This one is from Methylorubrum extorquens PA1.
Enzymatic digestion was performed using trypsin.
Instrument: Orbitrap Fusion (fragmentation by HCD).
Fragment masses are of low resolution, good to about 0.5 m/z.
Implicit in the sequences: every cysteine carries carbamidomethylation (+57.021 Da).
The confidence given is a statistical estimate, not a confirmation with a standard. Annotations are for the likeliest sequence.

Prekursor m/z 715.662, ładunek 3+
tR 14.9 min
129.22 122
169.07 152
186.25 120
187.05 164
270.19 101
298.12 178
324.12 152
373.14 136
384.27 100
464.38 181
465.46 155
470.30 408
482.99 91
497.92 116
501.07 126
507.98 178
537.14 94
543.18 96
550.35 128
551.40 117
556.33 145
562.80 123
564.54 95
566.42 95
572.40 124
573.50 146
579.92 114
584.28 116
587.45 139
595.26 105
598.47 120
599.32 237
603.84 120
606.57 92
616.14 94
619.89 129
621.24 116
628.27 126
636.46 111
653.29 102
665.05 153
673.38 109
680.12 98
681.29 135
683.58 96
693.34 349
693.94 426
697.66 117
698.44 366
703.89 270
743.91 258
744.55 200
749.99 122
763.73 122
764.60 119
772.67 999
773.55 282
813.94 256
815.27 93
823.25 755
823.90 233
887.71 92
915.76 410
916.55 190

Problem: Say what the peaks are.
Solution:
470.30	y4
572.40	y10^2+
636.46	y11^2+
665.05	y12^2+
693.34	y13^2+
743.91	y14^2+
772.67	y15^2+
823.25	y16^2+
915.76	y18^2+
187.05	b2
501.07	b5
169.07	b2-H2O
298.12	b3-H2O
584.28	b6-H2O
373.14	y3 or b4

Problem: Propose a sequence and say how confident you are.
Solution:
1) EGEGQTGTGGQTDTREAPPEK - confident